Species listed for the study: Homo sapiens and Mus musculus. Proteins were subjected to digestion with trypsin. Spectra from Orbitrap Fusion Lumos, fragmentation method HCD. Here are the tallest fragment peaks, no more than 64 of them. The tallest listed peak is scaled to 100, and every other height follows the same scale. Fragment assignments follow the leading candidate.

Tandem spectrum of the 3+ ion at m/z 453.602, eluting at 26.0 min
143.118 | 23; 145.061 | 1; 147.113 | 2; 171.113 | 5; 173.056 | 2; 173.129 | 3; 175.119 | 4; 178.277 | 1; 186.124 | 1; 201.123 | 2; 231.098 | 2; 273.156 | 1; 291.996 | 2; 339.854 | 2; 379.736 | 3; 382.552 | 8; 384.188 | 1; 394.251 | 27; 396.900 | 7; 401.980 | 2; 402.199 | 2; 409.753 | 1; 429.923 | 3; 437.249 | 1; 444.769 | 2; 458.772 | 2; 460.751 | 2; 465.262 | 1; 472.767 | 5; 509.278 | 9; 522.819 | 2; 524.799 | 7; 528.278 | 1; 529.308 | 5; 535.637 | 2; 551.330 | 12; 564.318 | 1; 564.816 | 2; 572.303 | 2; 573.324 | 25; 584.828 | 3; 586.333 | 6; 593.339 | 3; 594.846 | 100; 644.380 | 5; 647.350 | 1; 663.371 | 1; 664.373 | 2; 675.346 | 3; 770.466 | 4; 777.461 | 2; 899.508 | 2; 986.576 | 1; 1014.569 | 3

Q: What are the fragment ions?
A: 175.12 = y1; 394.25 = y6(2+); 458.77 = y7(2+); 522.82 = y8(2+); 551.33 = y9(2+); 594.85 = y10(2+); 396.90 = y10(3+); 644.38 = y11(2+); 429.92 = y11(3+); 171.11 = b2; 572.30 = b6; 770.47 = y6-NH3; 899.51 = y7-NH3; 586.33 = y10-NH3(2+); 143.12 = a2; 145.06 = SG internal; 186.12 = GK internal; 273.16 = SGK internal; 402.20 = SGKE internal

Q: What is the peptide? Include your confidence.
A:
1. AVSGKEPRFVLR (99%)